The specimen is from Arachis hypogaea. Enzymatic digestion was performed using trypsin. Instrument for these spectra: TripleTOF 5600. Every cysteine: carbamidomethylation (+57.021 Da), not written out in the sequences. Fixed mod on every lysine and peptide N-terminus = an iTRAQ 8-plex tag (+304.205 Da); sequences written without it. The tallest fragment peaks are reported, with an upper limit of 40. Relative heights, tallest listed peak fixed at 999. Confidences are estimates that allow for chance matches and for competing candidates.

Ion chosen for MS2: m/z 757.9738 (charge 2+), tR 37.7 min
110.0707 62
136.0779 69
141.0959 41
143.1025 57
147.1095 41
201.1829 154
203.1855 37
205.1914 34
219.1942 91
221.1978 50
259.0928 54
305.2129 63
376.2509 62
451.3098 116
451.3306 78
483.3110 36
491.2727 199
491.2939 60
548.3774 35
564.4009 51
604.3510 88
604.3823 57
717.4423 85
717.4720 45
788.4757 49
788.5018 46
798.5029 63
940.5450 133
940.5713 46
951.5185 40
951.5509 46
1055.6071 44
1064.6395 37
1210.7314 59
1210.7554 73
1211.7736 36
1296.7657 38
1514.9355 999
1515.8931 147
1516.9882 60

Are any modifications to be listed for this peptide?
No reportable modification.

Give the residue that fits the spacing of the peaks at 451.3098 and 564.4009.
A difference of 113.0911 is observed; it matches leucine or isoleucine (L/I), residue mass 113.0841.

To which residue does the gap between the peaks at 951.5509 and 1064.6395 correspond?
That is a gap of 113.0886, so it matches leucine or isoleucine (L/I) (residue mass 113.0841).

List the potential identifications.
  ADLIAYLK (99%)

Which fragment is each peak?
136.0779 [immonium Y]; 305.2129 [tag ion]; 376.2509 [b1]; 451.3098 [y1]; 491.2727 [b2]; 564.4009 [y2]; 604.3510 [b3]; 717.4423 [b4]; 788.4757 [b5]; 798.5029 [y4]; 951.5509 [b6]; 1064.6395 [b7]; 1514.9355 [p]